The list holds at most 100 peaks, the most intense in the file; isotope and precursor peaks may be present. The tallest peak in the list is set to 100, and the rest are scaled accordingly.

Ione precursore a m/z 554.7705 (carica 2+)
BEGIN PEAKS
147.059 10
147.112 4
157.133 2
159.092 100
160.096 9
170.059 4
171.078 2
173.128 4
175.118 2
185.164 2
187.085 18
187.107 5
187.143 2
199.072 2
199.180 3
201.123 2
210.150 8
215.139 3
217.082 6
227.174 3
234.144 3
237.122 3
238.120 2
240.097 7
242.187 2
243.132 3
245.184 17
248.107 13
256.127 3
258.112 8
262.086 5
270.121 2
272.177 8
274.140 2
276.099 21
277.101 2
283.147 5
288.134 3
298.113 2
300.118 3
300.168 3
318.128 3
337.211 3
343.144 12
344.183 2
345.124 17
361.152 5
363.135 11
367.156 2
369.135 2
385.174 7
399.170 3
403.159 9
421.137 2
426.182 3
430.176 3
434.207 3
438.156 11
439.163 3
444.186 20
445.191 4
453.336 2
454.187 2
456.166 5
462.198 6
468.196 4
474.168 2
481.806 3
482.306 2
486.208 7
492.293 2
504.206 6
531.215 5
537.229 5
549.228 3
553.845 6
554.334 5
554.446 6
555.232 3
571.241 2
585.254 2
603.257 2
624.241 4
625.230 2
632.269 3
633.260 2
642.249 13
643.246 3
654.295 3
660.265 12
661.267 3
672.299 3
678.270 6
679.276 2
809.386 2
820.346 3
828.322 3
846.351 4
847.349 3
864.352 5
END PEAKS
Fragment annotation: 245.184 y2 +II, 276.099 b2 +TC[Propionamide], 363.135 b3 +S, 462.198 b4 +V, 549.228 b5 +S, 678.270 b6 +E, 864.352 b7 +W, 227.174 y2-H2O, 345.124 b3-H2O, 444.186 b4-H2O, 531.215 b5-H2O, 660.265 b6-H2O, 248.107 a2, 434.207 a4, 187.107 int SV, 199.072 int SE-H2O, 217.082 int SE, 256.127 int SVS-H2O, 262.086 int C[Propionamide]S, 274.140 int SVS, 300.168 int WI, 343.144 int C[Propionamide]SV-H2O, 361.152 int C[Propionamide]SV, 403.159 int SEW, 159.092 imm W, 160.096 imm W iso1, 277.101 b2 iso1, 445.191 b4-H2O iso1, 661.267 b6-H2O iso1, 679.276 b6 iso1
First choice: TC[Propionamide]SVSEWII
Estimated confidence: fair
Other candidates: none
Precursor neutral mass: 1107.526 Da

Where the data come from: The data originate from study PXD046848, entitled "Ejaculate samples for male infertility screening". The sample derives from Homo sapiens. Conditions of this sample: material: whole ejaculate; clinical group: healthy normozoospermic fertile. Peptides were produced with trypsin as the protease. Acquired on Q Exactive HF.